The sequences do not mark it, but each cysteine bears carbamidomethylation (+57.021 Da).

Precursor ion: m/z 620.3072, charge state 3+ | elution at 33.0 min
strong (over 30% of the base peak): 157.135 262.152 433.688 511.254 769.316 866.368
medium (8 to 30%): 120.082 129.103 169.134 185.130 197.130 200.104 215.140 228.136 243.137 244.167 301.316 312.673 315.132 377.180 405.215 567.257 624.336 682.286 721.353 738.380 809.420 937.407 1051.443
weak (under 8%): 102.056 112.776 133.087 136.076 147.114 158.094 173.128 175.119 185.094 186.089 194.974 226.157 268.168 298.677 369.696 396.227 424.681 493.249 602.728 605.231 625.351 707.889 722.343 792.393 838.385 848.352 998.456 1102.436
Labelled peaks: 175.12 [y1+ +R]; 262.15 [y2+ +S]; 377.18 [y3+ +D]; 567.26 [y4+ +W[Trp->Kynurenin]]; 682.29 [y5+ +D]; 769.32 [y6+ +S]; 866.37 [y7+ +P]; 433.69 [y7++]; 937.41 [y8+ +A]; 1051.44 [y9+ +N]; 185.13 [b2+ +AI]; 158.09 [y1-NH3+]; 848.35 [y7-H2O+]; 424.68 [y7-H2O++]; 157.14 [a2+]; 169.13 [int PV-CO]; 185.09 [int PS]; 186.09 [int NA]; 197.13 [int PV]; 200.10 [int AQ]; 228.14 [int LN]; 268.17 [int PVA]; 315.13 [int AQD]; 396.23 [int PVAQ]; 511.25 [int PVAQD]; 624.34 [int PVAQDL]
Possible peptides: {"AIPVAQDLNAPSDW[Trp->Kynurenin]DSR": "highly likely"}
PTMs: oxidation to kynurenine on W14
Elemental formula: C79H123N23O29
Calculated mass: 1857.8857 Da
Explained intensity: 71%
Bond coverage: 10 of 16
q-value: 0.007
Taxon: Homo sapiens
Order taken from the database: A1-I2, P3-L8

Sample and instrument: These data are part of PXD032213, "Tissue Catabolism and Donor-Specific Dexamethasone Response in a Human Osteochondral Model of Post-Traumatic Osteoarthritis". Sampled organism(s): Homo sapiens. Recorded for this sample: material: explant culture medium; clinical group: normal (Collins grade 0-1); treatment: mechanical injury + TNF-alpha/IL-6/sIL-6R; dose: 60% strain impact; 25 ng/mL TNF-alpha + 50 ng/mL IL-6 + 250 ng/mL sIL-6R; time: pooled medium days 3-21; medium: low-glucose phenol red-free DMEM. Digestion enzyme: trypsin. Measured on Q Exactive HF-X (HCD).